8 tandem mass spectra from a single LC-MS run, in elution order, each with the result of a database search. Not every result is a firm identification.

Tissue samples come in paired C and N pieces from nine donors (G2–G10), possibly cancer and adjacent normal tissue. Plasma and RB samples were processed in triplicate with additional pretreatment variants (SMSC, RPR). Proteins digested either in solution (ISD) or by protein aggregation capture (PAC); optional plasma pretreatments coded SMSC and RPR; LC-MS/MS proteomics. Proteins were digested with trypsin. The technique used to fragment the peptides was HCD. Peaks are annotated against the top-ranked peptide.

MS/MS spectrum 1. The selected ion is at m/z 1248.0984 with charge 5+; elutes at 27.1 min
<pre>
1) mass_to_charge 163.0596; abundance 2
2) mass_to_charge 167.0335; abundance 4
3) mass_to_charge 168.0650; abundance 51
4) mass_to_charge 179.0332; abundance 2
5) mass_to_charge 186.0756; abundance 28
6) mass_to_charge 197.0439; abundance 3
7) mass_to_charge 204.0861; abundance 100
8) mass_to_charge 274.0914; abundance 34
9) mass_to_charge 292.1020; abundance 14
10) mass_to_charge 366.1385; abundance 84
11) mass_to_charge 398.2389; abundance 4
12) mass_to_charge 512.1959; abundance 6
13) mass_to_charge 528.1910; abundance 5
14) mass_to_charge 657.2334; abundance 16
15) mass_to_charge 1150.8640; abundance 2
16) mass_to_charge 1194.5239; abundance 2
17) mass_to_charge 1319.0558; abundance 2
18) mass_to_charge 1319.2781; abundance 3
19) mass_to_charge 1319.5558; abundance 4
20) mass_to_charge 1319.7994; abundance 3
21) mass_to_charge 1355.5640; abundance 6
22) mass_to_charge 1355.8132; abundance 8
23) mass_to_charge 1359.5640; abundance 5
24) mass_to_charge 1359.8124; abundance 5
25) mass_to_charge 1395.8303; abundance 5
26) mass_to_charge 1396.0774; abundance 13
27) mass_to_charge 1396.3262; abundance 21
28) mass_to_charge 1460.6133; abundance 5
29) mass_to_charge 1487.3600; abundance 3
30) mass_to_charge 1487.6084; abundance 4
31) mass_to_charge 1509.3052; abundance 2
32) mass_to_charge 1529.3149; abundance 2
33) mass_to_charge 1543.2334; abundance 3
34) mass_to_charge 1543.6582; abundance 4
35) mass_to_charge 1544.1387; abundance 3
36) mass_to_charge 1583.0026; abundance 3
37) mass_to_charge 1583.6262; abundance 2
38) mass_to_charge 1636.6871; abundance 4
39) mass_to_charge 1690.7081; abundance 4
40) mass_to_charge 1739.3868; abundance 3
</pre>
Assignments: no assignments
Peptide: unknown

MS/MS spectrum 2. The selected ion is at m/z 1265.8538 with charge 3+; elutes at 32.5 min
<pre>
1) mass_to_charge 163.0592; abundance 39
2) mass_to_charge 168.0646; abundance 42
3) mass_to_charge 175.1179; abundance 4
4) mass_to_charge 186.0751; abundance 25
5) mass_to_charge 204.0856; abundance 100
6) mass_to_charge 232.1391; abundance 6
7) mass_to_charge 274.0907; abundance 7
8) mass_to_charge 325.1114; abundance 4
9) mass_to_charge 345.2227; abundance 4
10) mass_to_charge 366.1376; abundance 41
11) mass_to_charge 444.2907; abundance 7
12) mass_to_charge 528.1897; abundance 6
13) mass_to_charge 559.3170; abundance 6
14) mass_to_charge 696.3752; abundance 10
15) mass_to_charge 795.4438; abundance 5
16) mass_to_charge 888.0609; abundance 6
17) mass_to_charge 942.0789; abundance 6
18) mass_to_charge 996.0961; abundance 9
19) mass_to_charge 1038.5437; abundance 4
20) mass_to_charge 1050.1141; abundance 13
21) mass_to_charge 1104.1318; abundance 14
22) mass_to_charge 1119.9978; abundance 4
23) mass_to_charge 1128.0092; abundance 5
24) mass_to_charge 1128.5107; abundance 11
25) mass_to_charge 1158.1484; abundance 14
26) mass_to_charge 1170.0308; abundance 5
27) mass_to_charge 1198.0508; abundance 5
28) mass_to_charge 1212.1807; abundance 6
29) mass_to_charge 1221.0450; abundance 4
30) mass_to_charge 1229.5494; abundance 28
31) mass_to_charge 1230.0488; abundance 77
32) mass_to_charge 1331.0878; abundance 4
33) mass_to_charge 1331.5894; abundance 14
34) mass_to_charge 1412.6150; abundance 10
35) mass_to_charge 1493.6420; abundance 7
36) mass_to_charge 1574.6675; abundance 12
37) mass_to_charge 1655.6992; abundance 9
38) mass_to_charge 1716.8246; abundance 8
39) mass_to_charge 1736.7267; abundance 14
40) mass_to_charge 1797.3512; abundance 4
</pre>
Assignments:
- y1+ +R, 175.12
- y2+ +G, 232.14
- y3+ +L, 345.22
- y4+ +V, 444.29
- y5+ +D, 559.32
- y6+ +H, 696.38
- y7+ +V, 795.44
- y9+ +GW, 1038.54
- oxonium HexNAc-2H2O, 168.06
- oxonium HexNAc-H2O, 186.08
- oxonium HexNAc, 204.09
- oxonium HexHexNAc, 366.14
- oxonium Hex2HexNAc, 528.19
- Y0++, 1128.01
- Y1++, 1229.55
- Y2++, 1331.09
- Y0++ iso1, 1128.51
- Y1++ iso1, 1230.05
Peptide: VTTYC[+57.0215]NETM[+15.9949]TGWVHDVLGR with an N-glycan of about 1541 Da, composition not settled (prob. 0.90)

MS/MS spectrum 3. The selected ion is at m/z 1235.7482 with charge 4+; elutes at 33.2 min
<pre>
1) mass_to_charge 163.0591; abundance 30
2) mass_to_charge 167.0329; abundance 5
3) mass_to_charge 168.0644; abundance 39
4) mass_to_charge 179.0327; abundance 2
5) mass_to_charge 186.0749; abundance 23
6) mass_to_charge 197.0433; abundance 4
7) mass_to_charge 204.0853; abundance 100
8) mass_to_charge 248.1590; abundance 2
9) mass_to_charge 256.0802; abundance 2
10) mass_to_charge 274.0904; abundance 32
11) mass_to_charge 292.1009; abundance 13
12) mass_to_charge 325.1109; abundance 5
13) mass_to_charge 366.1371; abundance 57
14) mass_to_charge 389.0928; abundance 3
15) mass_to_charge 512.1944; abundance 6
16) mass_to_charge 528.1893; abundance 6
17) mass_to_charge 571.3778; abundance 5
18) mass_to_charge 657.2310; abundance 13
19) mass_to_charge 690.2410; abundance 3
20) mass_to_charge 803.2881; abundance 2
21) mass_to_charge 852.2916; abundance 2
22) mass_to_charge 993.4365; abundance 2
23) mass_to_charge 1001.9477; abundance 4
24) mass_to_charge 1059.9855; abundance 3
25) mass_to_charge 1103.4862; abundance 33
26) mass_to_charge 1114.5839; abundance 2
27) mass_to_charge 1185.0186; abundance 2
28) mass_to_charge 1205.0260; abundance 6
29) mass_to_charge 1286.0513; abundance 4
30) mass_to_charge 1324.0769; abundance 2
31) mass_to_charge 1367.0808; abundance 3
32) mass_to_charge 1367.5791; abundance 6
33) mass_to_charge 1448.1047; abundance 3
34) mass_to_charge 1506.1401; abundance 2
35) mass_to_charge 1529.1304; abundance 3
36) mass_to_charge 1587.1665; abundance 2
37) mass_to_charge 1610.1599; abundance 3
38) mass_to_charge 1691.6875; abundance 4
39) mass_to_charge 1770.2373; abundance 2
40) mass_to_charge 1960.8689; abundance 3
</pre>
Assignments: no assignments
Peptide: unidentified

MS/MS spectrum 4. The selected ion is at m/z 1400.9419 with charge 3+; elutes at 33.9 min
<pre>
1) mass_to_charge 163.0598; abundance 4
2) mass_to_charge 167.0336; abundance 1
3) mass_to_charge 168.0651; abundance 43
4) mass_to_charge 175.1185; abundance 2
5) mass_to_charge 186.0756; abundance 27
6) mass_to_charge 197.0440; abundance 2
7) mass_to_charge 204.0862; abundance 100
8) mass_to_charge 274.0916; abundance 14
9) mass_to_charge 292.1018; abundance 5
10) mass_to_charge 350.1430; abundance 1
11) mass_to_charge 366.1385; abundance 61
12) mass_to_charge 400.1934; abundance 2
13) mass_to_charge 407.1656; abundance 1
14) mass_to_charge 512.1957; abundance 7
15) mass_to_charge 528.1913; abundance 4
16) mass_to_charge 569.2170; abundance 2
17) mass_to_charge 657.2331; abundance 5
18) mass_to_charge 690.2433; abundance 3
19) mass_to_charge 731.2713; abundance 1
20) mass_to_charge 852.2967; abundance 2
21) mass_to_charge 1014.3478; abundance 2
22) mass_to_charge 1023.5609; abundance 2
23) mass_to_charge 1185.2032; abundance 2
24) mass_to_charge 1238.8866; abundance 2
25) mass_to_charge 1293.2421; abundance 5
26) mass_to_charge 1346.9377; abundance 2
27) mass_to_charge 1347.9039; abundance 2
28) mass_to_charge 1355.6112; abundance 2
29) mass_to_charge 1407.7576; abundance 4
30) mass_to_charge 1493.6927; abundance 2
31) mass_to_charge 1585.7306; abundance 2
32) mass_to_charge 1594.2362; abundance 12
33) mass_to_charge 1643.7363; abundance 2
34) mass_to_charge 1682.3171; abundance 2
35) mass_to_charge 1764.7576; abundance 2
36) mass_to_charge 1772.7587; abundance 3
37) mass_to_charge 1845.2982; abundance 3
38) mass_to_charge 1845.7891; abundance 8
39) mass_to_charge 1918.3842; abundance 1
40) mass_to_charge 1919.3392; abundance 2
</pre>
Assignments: no assignments
Peptide: no confident match

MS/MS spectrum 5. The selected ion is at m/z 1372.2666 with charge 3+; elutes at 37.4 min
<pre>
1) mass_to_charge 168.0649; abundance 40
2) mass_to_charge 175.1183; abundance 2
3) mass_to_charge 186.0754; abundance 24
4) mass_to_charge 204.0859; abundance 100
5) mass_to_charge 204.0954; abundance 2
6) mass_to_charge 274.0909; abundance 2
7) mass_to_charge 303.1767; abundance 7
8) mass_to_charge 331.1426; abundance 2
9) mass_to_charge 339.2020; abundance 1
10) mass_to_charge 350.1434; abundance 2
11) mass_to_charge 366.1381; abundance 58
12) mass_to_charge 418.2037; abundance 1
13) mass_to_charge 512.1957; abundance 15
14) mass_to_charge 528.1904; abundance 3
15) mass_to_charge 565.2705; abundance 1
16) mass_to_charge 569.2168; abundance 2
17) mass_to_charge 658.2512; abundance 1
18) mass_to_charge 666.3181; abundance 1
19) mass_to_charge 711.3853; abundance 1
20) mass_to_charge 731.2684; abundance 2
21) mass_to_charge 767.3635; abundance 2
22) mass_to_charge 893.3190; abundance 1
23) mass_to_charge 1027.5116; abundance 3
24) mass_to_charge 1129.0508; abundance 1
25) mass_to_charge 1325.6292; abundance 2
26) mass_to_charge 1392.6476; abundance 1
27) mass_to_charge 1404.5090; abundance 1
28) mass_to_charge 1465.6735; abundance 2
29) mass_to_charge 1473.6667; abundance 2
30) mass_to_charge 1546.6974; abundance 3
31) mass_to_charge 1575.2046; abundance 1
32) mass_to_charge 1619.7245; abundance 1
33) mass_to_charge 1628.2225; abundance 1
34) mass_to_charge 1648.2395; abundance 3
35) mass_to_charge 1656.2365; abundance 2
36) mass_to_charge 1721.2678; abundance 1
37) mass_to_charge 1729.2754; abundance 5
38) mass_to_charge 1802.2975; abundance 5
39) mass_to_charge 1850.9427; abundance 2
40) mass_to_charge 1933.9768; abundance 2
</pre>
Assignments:
- y1+ +R, 175.12
- y3+ +GA, 303.18
- y4+ +D, 418.20
- y5+ +F, 565.27
- y6+ +T, 666.32
- y7+ +T, 767.36
- b3+ +GLC[+57.0215], 331.14
- oxonium HexNAc-2H2O, 168.06
- oxonium HexNAc-H2O, 186.08
- oxonium HexNAc, 204.09
- oxonium HexHexNAc, 366.14
- oxonium HexHexNAcFuc, 512.20
- oxonium Hex2HexNAc, 528.19
- Y1++, 1027.51
- Y2++, 1129.05
- Y0+, 1850.94
Peptide: GLC[+57.0215]VLSVGANLTTFDGAR, glycosylated (about 2264 Da of glycan, composition uncertain) (prob. 0.90)

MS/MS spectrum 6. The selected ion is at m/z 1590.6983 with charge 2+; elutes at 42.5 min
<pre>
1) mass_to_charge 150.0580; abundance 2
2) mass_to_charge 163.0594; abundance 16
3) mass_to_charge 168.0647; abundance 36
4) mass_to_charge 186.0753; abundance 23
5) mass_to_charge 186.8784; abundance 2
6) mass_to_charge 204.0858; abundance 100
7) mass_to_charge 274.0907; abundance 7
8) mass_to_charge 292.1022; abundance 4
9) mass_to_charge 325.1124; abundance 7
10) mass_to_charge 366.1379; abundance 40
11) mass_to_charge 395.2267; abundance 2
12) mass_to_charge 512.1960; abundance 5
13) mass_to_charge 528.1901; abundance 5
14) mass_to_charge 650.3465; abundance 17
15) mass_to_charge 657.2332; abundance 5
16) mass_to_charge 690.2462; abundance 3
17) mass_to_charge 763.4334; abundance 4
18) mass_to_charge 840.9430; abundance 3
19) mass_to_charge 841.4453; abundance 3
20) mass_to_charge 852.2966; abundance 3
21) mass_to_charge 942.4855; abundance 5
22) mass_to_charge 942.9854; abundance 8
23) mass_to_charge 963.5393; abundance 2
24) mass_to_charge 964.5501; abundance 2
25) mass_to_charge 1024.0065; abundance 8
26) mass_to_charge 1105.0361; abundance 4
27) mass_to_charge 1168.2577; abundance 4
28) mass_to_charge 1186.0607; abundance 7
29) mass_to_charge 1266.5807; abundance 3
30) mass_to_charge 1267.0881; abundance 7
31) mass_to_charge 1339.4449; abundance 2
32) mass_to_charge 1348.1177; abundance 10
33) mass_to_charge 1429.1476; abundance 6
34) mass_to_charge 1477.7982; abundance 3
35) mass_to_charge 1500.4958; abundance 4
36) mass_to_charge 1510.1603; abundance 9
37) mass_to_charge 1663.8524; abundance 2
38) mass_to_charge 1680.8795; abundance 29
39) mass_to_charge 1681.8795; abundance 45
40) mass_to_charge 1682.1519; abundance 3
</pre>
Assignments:
- y3+ +FTK, 395.23
- y6+ +PAS, 650.35
- y7+ +L, 763.43
- y9+ +SL, 963.54
- oxonium HexNAc-2H2O, 168.06
- oxonium HexNAc-H2O, 186.08
- oxonium HexNAc, 204.09
- oxonium HexHexNAc, 366.14
- oxonium Hex2HexNAc, 528.19
- Y1++, 840.94
- Y2++, 942.49
- Y0+, 1477.80
- Y1+, 1680.88
- Y1++ iso1, 841.45
- Y2++ iso1, 942.99
- y9+ iso1, 964.55
- Y1+ iso1, 1681.88
Peptide: LNWTSLLPASFTK, glycosylated (about 1703 Da of glycan, composition uncertain) (prob. 0.90)

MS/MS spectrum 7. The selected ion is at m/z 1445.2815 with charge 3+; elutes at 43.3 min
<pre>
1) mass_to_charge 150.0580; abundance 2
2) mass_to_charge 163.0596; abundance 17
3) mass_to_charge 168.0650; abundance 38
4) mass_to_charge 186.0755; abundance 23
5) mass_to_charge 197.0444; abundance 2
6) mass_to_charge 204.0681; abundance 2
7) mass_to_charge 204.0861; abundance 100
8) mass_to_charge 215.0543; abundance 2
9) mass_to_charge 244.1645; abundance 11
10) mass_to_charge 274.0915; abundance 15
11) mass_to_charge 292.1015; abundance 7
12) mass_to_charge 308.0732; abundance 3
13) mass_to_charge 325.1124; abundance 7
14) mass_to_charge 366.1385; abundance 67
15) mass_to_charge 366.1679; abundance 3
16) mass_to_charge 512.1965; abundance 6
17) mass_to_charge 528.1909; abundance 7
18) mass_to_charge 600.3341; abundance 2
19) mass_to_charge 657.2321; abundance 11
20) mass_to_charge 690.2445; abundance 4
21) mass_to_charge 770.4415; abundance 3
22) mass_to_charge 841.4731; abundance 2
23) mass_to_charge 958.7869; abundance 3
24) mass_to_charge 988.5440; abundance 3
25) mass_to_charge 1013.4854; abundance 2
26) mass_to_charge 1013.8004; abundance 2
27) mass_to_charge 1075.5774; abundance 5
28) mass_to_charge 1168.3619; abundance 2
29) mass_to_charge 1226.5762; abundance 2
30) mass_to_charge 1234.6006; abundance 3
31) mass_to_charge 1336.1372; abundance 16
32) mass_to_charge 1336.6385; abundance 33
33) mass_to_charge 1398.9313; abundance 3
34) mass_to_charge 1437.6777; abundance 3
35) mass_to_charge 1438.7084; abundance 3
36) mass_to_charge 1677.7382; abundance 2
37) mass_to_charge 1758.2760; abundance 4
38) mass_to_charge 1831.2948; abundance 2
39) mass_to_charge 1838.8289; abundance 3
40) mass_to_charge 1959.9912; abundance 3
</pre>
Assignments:
- y2+ +PK, 244.16
- y5+ +EQV, 600.33
- y7+ +GL, 770.44
- y8+ +A, 841.47
- y9+ +F, 988.54
- y10+ +S, 1075.58
- b2+ +C[+57.0215]M[+15.9949], 308.07
- oxonium HexNAc-2H2O, 168.07
- oxonium HexNAc-H2O, 186.08
- oxonium HexNAc, 204.09
- oxonium HexHexNAc, 366.14
- oxonium Hex2HexNAc, 528.19
- Y2+++, 958.79
- Y0++, 1234.60
- Y1++, 1336.14
- Y2++, 1437.68
- Y1++ iso1, 1336.64
Peptide: C[+57.0215]M[+15.9949]WSSALNSLNLSFAGLEQVPK plus an N-glycan near 1865 Da; its composition is open, taking the precursor as the M+1 isotope peak (prob. 0.90)

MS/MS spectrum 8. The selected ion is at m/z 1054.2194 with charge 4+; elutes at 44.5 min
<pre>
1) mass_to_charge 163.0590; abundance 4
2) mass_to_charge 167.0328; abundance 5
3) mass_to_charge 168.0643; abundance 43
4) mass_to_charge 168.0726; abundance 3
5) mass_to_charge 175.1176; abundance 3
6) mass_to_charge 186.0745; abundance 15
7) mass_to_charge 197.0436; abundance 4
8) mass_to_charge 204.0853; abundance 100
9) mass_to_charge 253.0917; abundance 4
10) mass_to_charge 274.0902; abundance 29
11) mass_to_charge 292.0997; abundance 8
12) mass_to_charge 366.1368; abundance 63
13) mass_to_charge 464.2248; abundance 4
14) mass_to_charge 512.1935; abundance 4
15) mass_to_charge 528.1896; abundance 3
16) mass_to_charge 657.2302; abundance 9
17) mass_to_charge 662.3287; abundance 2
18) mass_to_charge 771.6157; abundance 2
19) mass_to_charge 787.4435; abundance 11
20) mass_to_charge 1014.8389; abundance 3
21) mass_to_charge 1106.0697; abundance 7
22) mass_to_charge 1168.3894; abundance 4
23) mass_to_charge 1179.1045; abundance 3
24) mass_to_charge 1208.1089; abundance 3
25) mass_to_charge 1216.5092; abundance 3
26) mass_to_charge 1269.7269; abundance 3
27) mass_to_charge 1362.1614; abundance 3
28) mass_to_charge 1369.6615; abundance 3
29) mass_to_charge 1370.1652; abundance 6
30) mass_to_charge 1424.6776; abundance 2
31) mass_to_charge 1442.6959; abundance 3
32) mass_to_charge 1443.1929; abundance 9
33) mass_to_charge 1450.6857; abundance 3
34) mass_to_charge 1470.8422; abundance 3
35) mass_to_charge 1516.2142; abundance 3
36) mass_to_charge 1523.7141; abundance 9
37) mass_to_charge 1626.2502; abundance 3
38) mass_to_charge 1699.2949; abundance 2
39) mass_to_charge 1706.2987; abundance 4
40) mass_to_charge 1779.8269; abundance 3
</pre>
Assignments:
- y1+ +R, 175.12
- y4+ +SAM, 464.22
- y7+ +PLL, 787.44
- y11+, 1269.73
- b2+ +DH, 253.09
- oxonium HexNAc-2H2O, 168.06
- oxonium HexNAc-H2O, 186.07
- oxonium HexNAc, 204.09
- oxonium NeuAc-H2O, 274.09
- oxonium NeuAc, 292.10
- oxonium HexHexNAc, 366.14
- oxonium HexHexNAcFuc, 512.19
- oxonium Hex2HexNAc, 528.19
- oxonium HexHexNAcNeuAc, 657.23
- Y1++, 1106.07
- Y1+Fuc++, 1179.10
- Y4++, 1369.66
- Y5++, 1450.69
- Y4++ iso1, 1370.17
Peptide: DHNATSILQQLPLLSAMR, glycosylated (about 2206 Da of glycan, composition uncertain) (prob. 0.90)